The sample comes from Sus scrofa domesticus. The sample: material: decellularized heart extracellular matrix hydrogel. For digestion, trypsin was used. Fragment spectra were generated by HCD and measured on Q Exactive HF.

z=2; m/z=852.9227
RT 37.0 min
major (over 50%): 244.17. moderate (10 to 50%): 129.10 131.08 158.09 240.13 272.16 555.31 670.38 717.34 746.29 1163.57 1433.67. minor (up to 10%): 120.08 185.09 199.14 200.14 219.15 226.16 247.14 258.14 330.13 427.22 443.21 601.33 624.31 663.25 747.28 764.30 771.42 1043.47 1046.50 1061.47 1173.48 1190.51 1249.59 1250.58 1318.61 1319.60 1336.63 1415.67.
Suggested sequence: [Carbamidomethyl]-TLPSGC[Carbamidomethyl]FNTPSIEKP
Conf.: 30%
Competing matches: something else, probability 70%
Peak assignments: 244.17 y2, 670.38 y6, 771.42 y7, 1249.59 y11, 1336.63 y12, 1433.67 y13, 717.34 y13++, 272.16 b2, 226.16 y2-H2O, 555.31 y5-H2O, 1318.61 y12-H2O, 1319.60 y12-NH3, 1415.67 y13-H2O, 131.08 a1, 185.09 internal-PS, 240.13 internal-EK-H2O, 258.14 internal-EK, 663.25 internal-PSGC[Carbamidomethyl]FN, 120.08 F immonium